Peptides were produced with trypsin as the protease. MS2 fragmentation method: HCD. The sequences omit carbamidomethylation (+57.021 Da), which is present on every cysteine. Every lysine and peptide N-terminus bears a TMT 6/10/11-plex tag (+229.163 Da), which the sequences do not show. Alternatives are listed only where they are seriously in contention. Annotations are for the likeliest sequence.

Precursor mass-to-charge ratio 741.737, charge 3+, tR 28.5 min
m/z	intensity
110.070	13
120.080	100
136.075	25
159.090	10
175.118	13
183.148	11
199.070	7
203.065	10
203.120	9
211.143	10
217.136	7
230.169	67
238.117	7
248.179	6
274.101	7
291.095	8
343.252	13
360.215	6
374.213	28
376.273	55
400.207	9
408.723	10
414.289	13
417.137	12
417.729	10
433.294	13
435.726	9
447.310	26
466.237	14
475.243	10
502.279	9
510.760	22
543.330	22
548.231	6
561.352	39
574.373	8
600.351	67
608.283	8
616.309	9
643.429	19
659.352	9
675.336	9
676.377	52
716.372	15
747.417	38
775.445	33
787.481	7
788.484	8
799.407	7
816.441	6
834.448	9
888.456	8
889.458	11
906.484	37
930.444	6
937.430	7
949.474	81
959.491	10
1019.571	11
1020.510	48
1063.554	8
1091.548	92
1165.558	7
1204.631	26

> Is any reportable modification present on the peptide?
Negative.

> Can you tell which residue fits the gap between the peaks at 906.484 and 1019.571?
The observed gap, 113.087, agrees with the residue mass of leucine or isoleucine (L/I), 113.084.

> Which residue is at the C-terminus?
Lysine, written K.

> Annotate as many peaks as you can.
[(376.273, "y1 +K"), (447.310, "y2 +A"), (561.352, "y3 +N"), (676.377, "y4 +D"), (775.445, "y5 +V"), (906.484, "y6 +M"), (1019.571, "y7 +I"), (343.252, "b1 +I"), (414.289, "b2 +A"), (543.330, "b3 +E"), (600.351, "b4 +G"), (747.417, "b5 +F"), (834.448, "b6 +S"), (949.474, "b7 +D"), (1020.510, "b8 +A"), (1091.548, "b9 +A"), (1204.631, "b10 +L"), (659.352, "y4-NH3"), (889.458, "y6-NH3"), (816.441, "b6-H2O"), (1063.554, "a9"), (203.065, "internal SD"), (274.101, "internal SDA"), (120.080, "F immonium"), (230.169, "whole tag")]

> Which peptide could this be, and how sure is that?
IAEGFSDAALIMVDNAK - 99%

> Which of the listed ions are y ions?
y1, y2, y3, y4, y5, y6 and y7.

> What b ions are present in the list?
b1, b2, b3, b4, b5, b6, b7, b8, b9 and b10.

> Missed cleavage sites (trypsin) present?
Count: 0.